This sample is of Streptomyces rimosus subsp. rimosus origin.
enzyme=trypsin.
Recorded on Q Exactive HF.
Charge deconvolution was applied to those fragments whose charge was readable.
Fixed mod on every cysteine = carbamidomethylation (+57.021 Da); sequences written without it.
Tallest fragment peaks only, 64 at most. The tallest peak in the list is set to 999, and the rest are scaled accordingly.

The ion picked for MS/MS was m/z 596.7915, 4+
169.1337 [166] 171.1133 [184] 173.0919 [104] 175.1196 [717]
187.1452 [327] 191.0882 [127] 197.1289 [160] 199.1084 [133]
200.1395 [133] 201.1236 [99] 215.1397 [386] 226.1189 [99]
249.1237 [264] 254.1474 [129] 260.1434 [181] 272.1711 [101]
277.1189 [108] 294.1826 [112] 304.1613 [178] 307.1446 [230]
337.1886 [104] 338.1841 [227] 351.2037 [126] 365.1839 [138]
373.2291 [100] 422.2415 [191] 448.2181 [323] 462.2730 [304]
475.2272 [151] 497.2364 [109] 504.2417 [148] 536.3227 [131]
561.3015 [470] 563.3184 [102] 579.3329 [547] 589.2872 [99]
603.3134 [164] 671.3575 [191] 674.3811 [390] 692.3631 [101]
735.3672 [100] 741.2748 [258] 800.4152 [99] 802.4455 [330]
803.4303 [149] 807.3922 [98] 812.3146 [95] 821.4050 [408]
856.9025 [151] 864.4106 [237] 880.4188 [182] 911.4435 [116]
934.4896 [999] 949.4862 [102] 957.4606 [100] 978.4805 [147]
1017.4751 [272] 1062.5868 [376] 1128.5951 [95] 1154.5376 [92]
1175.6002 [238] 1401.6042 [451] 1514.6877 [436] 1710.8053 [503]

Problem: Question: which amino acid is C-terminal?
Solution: Arginine (R)

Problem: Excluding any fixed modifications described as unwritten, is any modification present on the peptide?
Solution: The answer is no.

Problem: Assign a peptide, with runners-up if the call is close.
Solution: AKPTFEPVISCHHNYVAEER
Posterior probability: 0.99

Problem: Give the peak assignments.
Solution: 175.1196 is y1 +R | 304.1613 is y2 +E | 504.2417 is y4 +AE | 603.3134 is y5 +V | 880.4188 is y7 +NY | 1017.4751 is y8 +H | 1154.5376 is y9 +H | 1401.6042 is y11 +SC | 1514.6877 is y12 +I | 807.3922 is y13^2+ +V | 1710.8053 is y14 +P | 200.1395 is b2 +AK | 448.2181 is int. NYVA